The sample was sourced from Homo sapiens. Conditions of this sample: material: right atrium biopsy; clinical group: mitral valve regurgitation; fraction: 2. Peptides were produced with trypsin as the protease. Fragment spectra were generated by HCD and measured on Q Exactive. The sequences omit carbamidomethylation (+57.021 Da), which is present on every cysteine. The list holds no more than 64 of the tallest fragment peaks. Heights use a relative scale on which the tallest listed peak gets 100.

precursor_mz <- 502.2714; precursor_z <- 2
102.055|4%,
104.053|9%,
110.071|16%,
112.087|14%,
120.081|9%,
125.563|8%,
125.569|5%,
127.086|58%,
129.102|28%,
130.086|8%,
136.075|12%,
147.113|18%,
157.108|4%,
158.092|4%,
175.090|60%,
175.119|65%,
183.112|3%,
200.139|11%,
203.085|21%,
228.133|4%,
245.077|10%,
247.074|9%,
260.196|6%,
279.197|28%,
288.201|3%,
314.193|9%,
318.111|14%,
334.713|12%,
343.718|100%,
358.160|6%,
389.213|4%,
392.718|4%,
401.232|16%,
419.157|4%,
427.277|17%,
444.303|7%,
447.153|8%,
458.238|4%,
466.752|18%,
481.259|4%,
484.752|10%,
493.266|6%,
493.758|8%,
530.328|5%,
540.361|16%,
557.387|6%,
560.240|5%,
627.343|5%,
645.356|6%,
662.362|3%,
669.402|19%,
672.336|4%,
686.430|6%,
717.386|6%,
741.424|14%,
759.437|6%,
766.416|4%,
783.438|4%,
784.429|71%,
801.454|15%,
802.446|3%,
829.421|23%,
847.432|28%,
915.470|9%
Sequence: AMDELLRR (99%)
PTMs: none | Elemental formula: C41H74N14O13S | Calculated monoisotopic mass: 1002.5280 Da | Precursor mass error: +0.2 ppm | Bond coverage: 6 of 7 | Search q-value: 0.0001 | Protein: Malonyl-CoA decarboxylase, mitochondrial (MLYCD, O95822) | Residues: 39-46 | Taxon: Homo sapiens
Marked peaks: 102.06 = immonium E, 104.05 = immonium M, 112.09 = immonium R-NH3, 157.11 = y1-H2O, 158.09 = y1-NH3, 175.09 = a2, 175.12 = y1, 203.09 = b2, 245.08 = int(DE), 247.07 = int(MD), 279.20 = y4²⁺, 314.19 = y2-NH3, 318.11 = b3, 334.71 = y5-H2O²⁺, 343.72 = y5²⁺, 358.16 = int(DEL), 392.72 = y6-NH3²⁺, 401.23 = y6²⁺, 419.16 = a4, 427.28 = y3-NH3, 444.30 = y3, 447.15 = b4, 458.24 = y7-NH3²⁺, 466.75 = y7²⁺, 493.27 = p-H2O²⁺, 493.76 = p-NH3²⁺, 540.36 = y4-NH3, 557.39 = y4, 560.24 = b5, 669.40 = y5-NH3, 686.43 = y5, 784.43 = y6-NH3, 801.45 = y6, 829.42 = b7, 915.47 = y7-NH3